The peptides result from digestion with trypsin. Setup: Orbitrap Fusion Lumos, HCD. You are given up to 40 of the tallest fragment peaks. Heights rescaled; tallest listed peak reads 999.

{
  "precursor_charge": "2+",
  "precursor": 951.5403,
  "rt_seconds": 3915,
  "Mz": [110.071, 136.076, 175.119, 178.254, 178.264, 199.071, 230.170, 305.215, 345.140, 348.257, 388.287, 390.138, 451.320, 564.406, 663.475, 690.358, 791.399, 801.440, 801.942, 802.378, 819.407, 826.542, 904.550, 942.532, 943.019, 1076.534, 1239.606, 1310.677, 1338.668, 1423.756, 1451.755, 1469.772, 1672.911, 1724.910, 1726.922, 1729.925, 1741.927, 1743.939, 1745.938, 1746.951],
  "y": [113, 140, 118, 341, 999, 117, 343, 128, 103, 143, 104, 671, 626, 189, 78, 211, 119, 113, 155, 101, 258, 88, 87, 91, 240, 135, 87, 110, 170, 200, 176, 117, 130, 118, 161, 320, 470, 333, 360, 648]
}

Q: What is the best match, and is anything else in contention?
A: RLGFSEEGSLYVLK(tmtpro) (high)

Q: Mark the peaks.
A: {"imm(Y)": 136.08, "cleaved tag": 305.22, "y(1)+": 451.32, "y(2)+": 564.41, "y(3)+": 663.48, "b(6)+": 690.36, "b(7)-NH3+": 802.38, "b(7)+": 819.41, "y(4)+": 826.54, "prec-H2O++": 942.53, "prec-NH3++": 943.02, "b(10)+": 1076.53, "b(11)+": 1239.61, "a(12)+": 1310.68, "b(12)+": 1338.67, "a(13)+": 1423.76, "b(13)+": 1451.76}

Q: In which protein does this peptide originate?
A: Calsequestrin-2 (Casq2, O09161), residues 105 to 118.

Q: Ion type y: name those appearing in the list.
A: y1, y2, y3 and y4.